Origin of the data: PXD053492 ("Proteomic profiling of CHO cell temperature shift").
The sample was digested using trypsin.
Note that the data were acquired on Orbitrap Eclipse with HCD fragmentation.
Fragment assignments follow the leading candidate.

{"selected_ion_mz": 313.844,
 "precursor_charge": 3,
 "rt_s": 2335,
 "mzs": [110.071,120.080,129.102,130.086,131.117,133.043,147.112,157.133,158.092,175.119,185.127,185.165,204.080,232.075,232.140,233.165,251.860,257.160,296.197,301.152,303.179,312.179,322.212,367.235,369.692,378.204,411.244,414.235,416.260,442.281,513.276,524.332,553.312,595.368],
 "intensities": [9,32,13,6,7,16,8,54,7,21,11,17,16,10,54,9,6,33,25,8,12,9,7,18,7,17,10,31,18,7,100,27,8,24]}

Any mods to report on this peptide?
Yes, report carbamidomethylation on C3.

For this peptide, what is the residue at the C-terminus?
Arginine [R].

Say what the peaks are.
y1 at 175.119; y2 at 312.179; y3 at 411.244; y4 at 524.332; y5 at 595.368; y6²⁺ at 378.204; b2 at 185.127; y1-NH3 at 158.092; y6-NH3²⁺ at 369.692; a2 at 157.133; Imm-H at 110.071; Imm-C(cam) at 133.043

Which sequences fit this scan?
ALC(+57.02)ALVHR
Assignment confidence: very high

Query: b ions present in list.
b2.

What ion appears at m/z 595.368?
It is y5 at m/z 595.368: the last 5 residues (ALVHR), charge 1+.

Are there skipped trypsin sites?
Missed sites: 0.